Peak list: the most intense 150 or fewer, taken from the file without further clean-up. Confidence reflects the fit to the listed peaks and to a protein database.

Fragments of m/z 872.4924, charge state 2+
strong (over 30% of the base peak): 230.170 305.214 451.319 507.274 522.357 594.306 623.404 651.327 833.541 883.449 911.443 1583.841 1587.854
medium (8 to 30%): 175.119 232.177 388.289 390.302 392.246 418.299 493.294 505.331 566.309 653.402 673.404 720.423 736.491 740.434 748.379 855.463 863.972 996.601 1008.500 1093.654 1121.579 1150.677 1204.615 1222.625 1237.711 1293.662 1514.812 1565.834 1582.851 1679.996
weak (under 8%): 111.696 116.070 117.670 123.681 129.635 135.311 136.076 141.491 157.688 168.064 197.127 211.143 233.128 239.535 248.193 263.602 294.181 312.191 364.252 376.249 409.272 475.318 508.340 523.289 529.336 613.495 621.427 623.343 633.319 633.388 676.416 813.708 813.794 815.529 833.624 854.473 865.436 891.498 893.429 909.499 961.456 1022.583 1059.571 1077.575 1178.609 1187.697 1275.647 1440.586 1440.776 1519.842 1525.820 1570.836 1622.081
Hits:
1. (tmtpro)-SDSGPYPLTAK(tmtpro)	99%
PTMs: a TMTpro tag on the N-terminus and a TMTpro tag on K11 | Chemical formula: C66[13C]14H128N14[15N]4O24 | Precursor mass error: +0.1 ppm | Explained intensity: 61% | Bond coverage: 10 of 10 | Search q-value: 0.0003 | Stretches of unproven order: none
Fragment ions:
- imm Y, 136.076
- int(PL), 211.143
- int(PLT-H2O), 294.181
- intact tag, 305.214
- int(PLT), 312.191
- a1, 364.252
- b1, 392.246
- y1, 451.319
- y2-NH3, 505.331
- b2, 507.274
- y2, 522.357
- a3, 566.309
- b3, 594.306
- y3, 623.404
- b4-H2O, 633.319
- b4, 651.327
- y4, 736.491
- b5, 748.379
- y5-H2O, 815.529
- y5, 833.541
- precursor-NH3 2+, 863.972
- a6, 883.449
- b6-H2O, 893.429
- b6, 911.443
- y6, 996.601
- b7, 1008.500
- y7, 1093.654
- b8, 1121.579
- y8, 1150.677
- b9-H2O, 1204.615
- b9, 1222.625
- y9, 1237.711
- b10-H2O, 1275.647
- b10, 1293.662

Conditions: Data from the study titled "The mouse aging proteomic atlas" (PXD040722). The sample was obtained from Mus musculus. Experimental condition: strain: C57BL/6J; genotype: wild type; mixed in run: ages 6, 15, 24 and 30 months. Protease for the digest: trypsin. The mass spectrometer was Orbitrap Fusion Lumos.